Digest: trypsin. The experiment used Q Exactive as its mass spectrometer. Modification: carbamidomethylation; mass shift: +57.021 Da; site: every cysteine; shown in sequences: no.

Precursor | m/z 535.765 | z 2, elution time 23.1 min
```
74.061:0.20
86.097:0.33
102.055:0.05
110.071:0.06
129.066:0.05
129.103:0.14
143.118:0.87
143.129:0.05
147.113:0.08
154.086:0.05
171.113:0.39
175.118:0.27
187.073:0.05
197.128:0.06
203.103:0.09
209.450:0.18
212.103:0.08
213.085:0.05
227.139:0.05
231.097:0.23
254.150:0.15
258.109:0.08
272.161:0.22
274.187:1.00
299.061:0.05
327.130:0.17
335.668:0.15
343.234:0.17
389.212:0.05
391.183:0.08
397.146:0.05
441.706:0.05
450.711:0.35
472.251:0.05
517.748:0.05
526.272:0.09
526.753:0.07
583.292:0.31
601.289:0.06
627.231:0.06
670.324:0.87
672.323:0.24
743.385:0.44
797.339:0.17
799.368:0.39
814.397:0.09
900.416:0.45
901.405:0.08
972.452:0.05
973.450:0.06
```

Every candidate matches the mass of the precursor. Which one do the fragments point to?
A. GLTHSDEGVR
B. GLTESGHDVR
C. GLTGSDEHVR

B, which is GLTESGHDVR.

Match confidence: confident
Peak identities:
ion	m/z
imm T	74.06
imm L/I	86.10
imm E	102.06
imm H	110.07
a2	143.12
b2	171.11
y1	175.12
TE-CO internal	203.10
TE-H2O internal	213.09
TE internal	231.10
b3-H2O	254.15
b3	272.16
y2	274.19
y6++	335.67
y3	389.21
y7-H2O++	391.18
SGHD internal	397.15
y8-H2O++	441.71
y8++	450.71
y4	526.27
precursor-H2O++	526.75
y5	583.29
y6	670.32
b8	797.34
y7	799.37
y8	900.42